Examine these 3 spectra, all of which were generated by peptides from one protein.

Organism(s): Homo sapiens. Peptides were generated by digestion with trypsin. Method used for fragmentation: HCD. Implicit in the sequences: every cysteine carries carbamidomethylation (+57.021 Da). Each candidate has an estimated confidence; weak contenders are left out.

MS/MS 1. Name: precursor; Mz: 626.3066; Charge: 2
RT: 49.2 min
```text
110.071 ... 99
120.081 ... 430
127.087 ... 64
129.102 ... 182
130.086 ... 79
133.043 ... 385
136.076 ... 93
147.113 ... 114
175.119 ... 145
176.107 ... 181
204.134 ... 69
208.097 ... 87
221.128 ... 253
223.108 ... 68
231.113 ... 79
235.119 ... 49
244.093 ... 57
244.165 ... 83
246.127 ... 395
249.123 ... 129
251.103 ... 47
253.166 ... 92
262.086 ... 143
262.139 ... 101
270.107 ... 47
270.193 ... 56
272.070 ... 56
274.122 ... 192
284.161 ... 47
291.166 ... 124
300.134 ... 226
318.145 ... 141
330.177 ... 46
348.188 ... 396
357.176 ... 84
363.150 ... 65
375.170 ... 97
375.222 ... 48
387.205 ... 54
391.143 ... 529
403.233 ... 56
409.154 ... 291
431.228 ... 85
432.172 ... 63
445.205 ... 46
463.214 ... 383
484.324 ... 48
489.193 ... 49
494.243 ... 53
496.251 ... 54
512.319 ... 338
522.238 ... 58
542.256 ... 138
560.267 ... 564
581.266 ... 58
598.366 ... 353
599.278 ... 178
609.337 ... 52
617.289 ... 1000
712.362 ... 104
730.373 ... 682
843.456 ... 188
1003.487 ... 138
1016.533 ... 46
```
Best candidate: FTCIIGPN[+0.9840]GSGK - 99%
Peaks accounted for: y1 = 147.113, y2 = 204.134, y3 = 291.166, y4 = 348.188, y5 = 463.214, y6 = 560.267, y7 = 617.289, y8 = 730.373, y9 = 843.456, y10 = 1003.487, b2 = 249.123, b3 = 409.154, b4 = 522.238, y1-H2O = 129.102, y1-NH3 = 130.086, y4-H2O = 330.177, y5-H2O = 445.205, y6-H2O = 542.256, y7-H2O = 599.278, y8-H2O = 712.362, y8-NH3 2+ = 357.176, b2-H2O = 231.113, b3-H2O = 391.143, a2 = 221.128, a4 = 494.243, int(CI-CO) = 246.127, int(TC) = 262.086, int(GPN[+0.9840]) = 270.107, int(CI) = 274.122, int(TCI) = 375.170, int(CII) = 387.205, Imm-F = 120.081, Imm-C(cam) = 133.043

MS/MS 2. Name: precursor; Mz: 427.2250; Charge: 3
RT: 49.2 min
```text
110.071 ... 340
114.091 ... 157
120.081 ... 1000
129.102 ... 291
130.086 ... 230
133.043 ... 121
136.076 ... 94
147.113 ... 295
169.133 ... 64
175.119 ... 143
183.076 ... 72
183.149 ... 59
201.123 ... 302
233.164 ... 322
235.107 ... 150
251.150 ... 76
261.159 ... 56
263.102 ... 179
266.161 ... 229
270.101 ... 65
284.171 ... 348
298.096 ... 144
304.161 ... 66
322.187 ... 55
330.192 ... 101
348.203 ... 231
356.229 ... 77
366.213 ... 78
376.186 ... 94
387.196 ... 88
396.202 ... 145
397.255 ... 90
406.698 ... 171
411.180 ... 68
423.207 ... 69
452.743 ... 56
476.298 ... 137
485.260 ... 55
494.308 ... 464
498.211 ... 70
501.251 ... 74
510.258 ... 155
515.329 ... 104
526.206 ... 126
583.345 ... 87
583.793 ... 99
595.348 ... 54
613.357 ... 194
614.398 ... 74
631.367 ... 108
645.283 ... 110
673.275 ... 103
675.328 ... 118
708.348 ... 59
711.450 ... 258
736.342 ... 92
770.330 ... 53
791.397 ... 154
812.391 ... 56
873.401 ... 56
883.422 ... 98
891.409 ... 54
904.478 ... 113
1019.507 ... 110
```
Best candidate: LFDLCHPIHK - 99%
Peaks accounted for: y1 = 147.113, y2 = 284.171, y3 = 397.255, y4 = 494.308, y5 = 631.367, y6 = 791.397, y6 2+ = 396.202, y7 = 904.478, y7 2+ = 452.743, y8 = 1019.507, y8 2+ = 510.258, y9 2+ = 583.793, b2 = 261.159, b3 = 376.186, y1-H2O = 129.102, y1-NH3 = 130.086, y2-H2O = 266.161, y4-H2O = 476.298, y8-H2O 2+ = 501.251, a2 = 233.164, int(FD-CO) = 235.107, int(IH) = 251.150, int(FD) = 263.102, int(CH-CO) = 270.101, int(CH) = 298.096, int(HPI) = 348.203, int(LCH) = 411.180, int(HPIH) = 485.260, int(DLCH) = 526.206, Imm-H = 110.071, Imm-F = 120.081, Imm-C(cam) = 133.043

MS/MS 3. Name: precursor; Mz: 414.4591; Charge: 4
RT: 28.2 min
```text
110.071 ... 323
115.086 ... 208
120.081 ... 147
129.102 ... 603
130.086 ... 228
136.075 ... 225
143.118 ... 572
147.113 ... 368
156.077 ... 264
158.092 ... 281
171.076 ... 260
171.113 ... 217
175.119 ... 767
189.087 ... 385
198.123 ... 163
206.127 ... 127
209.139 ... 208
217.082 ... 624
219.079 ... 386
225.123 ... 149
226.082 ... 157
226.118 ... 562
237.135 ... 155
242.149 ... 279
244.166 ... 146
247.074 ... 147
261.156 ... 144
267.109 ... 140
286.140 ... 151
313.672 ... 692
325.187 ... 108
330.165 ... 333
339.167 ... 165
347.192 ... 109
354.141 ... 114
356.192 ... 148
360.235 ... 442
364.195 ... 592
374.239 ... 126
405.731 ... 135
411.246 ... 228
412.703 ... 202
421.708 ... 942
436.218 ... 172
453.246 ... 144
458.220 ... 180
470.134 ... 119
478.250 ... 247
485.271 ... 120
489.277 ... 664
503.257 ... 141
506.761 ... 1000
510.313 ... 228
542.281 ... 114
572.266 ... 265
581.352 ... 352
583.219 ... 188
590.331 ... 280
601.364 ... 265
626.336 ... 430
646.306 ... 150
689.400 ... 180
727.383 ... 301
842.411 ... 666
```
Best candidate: SELQNAGIDTHEGKR - 99%
Peaks accounted for: y1 = 175.119, y3 = 360.235, y4 = 489.277, y5 = 626.336, y5 2+ = 313.672, y6 = 727.383, y6 2+ = 364.195, y7 = 842.411, y7 2+ = 421.708, y8 2+ = 478.250, y9 2+ = 506.761, y10 2+ = 542.281, b2 = 217.082, b3 = 330.165, b4 = 458.220, b5 = 572.266, y1-NH3 = 158.092, y7-H2O 2+ = 412.703, a2 = 189.087, int(GI-CO) = 143.118, int(GI) = 171.113, int(LQ) = 242.149, int(HE) = 267.109, int(GID) = 286.140, int(DTH) = 354.141, int(LQN) = 356.192, Imm-H = 110.071

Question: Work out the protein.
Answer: Structural maintenance of chromosomes protein 1B (SMC1B, Q8NDV3).

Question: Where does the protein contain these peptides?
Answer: FTCIIGPNGSGK (27-38), SELQNAGIDTHEGKR (482-496), LFDLCHPIHK (519-528).

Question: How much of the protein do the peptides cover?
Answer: Coverage: 37 of 1235 residues, 3%.